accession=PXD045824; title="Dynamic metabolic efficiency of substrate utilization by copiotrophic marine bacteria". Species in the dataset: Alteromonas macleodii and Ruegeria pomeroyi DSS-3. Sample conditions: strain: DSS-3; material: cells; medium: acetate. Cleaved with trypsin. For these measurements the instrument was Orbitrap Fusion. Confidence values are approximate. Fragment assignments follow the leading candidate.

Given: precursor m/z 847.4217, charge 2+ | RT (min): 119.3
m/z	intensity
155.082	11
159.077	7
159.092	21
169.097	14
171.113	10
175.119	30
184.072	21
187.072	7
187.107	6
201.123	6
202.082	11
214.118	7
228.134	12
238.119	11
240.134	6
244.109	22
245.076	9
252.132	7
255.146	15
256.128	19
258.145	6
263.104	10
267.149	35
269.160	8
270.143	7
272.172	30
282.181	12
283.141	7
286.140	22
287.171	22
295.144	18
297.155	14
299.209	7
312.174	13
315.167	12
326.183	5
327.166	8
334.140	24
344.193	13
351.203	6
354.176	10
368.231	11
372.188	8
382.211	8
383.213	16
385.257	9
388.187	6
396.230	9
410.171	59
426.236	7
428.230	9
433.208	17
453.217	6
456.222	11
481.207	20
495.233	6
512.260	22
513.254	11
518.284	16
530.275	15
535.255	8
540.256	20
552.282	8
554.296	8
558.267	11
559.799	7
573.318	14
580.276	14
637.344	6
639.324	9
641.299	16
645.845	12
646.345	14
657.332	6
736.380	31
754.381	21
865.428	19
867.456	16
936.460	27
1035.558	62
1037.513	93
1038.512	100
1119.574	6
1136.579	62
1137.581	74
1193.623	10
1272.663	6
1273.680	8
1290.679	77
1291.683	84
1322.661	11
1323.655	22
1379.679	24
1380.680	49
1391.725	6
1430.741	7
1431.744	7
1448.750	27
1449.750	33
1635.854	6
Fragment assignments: 175.119 y1 +R, 272.172 y2 +P, 385.257 y3 +L, 573.318 y5 +GM, 736.380 y6 +Y, 865.428 y7 +E, 936.460 y8 +A, 1037.513 y9 +T, 1136.579 y10 +V, 1322.661 y11 +W, 1379.679 y12 +G, 202.082 b3 +GSG, 315.167 b4 +L, 372.188 b5 +G, 558.267 b6 +W, 657.332 b7 +V, 255.146 y2-NH3, 368.231 y3-NH3, 184.072 b3-H2O, 297.155 b4-H2O, 354.176 b5-H2O, 540.256 b6-H2O, 639.324 b7-H2O, 287.171 a4, 344.193 a5, 530.275 a6, 228.134 internal-GLG, 240.134 internal-SGL-H2O, 258.145 internal-SGL, 159.092 immonium W, 1038.512 y9 iso1, 1137.581 y10 iso1
Peptide matches:
#1 GSGLGWVTAEYGMLPR [99%]
PTMs: none
Molecular formula: C76H116N20O22S
Error: -0.3 ppm
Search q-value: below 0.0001
Protein: Ribonuclease PH (rph, Q5LWF6)
Protein positions: 53-68
Protein's organism: Ruegeria pomeroyi
Apparently also in the isolation window: FFDAVVGGLSVGTPGTPALLEEAHR (3+), giving 295.144 b2, 383.213 y3, 410.171 b3, 481.207 b4, 512.260 y4, 580.276 b5, 641.299 y5, 754.381 y6, 1035.558 y9, 1193.623 y11, 1290.679 y12, 1391.725 y13, 1448.750 y14